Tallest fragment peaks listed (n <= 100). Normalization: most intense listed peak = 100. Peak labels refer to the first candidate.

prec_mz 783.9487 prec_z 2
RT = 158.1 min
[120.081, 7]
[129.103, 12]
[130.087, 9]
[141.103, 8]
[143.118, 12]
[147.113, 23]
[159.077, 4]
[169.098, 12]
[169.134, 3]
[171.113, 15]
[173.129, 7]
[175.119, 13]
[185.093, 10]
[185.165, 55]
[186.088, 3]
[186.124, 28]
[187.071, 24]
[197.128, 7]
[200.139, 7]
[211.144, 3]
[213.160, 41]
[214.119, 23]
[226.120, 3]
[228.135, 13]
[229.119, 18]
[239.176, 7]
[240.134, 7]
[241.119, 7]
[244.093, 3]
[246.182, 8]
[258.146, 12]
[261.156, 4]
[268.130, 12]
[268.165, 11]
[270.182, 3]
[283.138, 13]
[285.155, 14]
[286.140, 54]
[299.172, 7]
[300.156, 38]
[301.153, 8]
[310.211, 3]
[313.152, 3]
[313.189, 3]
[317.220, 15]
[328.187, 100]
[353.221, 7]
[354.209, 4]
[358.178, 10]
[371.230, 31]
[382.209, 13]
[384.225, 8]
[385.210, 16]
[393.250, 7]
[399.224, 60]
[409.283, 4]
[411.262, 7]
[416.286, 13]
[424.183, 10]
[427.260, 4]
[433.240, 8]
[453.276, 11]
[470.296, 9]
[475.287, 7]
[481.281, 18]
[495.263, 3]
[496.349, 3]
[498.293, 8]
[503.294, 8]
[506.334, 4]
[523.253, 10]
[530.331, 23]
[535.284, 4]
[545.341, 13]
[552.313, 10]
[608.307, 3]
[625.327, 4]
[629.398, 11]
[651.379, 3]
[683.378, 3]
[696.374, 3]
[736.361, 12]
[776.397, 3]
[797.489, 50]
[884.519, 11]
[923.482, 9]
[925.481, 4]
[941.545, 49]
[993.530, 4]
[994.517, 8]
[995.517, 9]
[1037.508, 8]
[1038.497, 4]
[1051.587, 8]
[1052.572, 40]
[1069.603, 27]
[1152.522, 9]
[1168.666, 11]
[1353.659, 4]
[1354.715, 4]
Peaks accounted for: 147.113 -> y1 +K, 246.182 -> y2 +V, 317.220 -> y3 +A, 416.286 -> y4 +V, 530.331 -> y5 +N, 629.398 -> y6 +V, 797.489 -> y8 +PA, 884.519 -> y9 +S, 941.545 -> y10 +G, 1069.603 -> y11 +Q, 1168.666 -> y12 +V, 213.160 -> b2 +VL, 328.187 -> b3 +D, 399.224 -> b4 +A, 498.293 -> b5 +V, 683.378 -> b7 +QG, 129.103 -> y1-H2O, 130.087 -> y1-NH3, 1051.587 -> y11-H2O, 1052.572 -> y11-NH3, 185.165 -> a2, 371.230 -> a4, 470.296 -> a5, 141.103 -> int PA-CO, 143.118 -> int AV-CO, 159.077 -> int DA-CO, 169.098 -> int PA, 171.113 -> int AV, 185.093 -> int SP, 186.088 -> int QG, 186.124 -> int VN-CO, 187.071 -> int DA, 200.139 -> int VQ-CO, 214.119 -> int VN, 228.135 -> int VQ, 229.119 -> int LD, 268.165 -> int PAV, 270.182 -> int VAV, 285.155 -> int VQG, 286.140 -> int DAV, 299.172 -> int AVQ, 300.156 -> int LDA, 313.152 -> int GSPA, 313.189 -> int VNV, 382.209 -> int PAVN, 384.225 -> int AVNV, 481.281 -> int PAVNV, 552.313 -> int PAVNVA
Putative peptide: VLDAVQGSPAVNVAVK, probability 99%
Modifications: none
Formula: C69H119N19O22
Error: +3.3 ppm
Explained intensity: 74%
Bonds covered: 13 of 15
Residues the ladder does not order: V1-L2, P9-A10

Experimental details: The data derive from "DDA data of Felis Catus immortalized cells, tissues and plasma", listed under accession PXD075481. Source organism: Felis catus. The proteins were cleaved with trypsin. Data were collected with HCD fragmentation on Q Exactive HF.